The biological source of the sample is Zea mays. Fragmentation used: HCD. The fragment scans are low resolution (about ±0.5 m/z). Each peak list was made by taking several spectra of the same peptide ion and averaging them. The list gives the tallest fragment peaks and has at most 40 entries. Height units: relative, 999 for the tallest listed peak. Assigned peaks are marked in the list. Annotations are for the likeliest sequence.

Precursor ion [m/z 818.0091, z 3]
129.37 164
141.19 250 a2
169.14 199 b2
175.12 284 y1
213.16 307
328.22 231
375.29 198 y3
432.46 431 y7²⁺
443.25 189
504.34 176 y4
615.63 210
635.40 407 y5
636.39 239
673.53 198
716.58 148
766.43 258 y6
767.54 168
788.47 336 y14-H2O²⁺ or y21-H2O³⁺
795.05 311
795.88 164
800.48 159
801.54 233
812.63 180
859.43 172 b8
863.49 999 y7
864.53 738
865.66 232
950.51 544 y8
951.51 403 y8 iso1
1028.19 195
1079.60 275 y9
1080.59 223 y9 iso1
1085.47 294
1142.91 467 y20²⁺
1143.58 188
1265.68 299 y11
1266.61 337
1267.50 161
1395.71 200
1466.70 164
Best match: APDDDETDKAEGEESPMMETVR (99%)
Chemical formula: C97H154N26O44S2
Calculated mass: 2451.0054 Da
Explained intensity: 52%
Bonds covered: 11 of 21
Order not fixed by the main ion series: A1-P2, D3-D8, K9-E11, G12-E13, T20-V21